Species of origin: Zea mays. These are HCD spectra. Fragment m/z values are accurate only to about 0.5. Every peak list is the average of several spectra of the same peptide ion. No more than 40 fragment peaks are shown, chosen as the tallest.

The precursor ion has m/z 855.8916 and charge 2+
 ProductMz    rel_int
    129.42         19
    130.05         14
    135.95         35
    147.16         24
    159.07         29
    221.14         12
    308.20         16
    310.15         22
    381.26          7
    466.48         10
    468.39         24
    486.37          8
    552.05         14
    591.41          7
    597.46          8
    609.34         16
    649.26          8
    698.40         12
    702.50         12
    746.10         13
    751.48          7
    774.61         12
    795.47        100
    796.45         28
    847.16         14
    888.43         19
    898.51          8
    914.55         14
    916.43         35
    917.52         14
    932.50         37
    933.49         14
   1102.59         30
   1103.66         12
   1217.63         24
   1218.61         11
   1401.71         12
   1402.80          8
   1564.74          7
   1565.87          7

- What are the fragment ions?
  - 147.16: y1 +K
- 310.15: y2 +Y
- 381.26: y3 +A
- 468.39: y4 +S
- 597.46: y5 +E
- 698.40: y6 +T
- 795.47: y7 +P
- 932.50: y8 +H
- 1102.59: y10 +GL
- 552.05: y10++
- 1217.63: y11 +D
- 702.50: y12++ +W
- 746.10: y13++ +S
- 774.61: y14++ +G
- 221.14: b2 +YG
- 308.20: b3 +S
- 916.43: b8
- 1401.71: b13
- 1564.74: b14 +Y
- 130.05: y1-NH3
- 914.55: y8-H2O
- 591.41: b5-H2O
- 649.26: b6-NH3
- 898.51: b8-H2O
- 751.48: a7
- 888.43: a8
- 609.34: b5 or y11++
- 847.16: precursor-H2O++
- 159.07: imm. W
- 796.45: y7 isotope
- 917.52: b8 isotope
- 933.49: y8 isotope
- 1103.66: y10 isotope
- 1218.61: y11 isotope
- 1402.80: b13 isotope
- 1565.87: b14 isotope

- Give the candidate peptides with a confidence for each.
  YGSWDGLHPTESAYK (confidence 99%)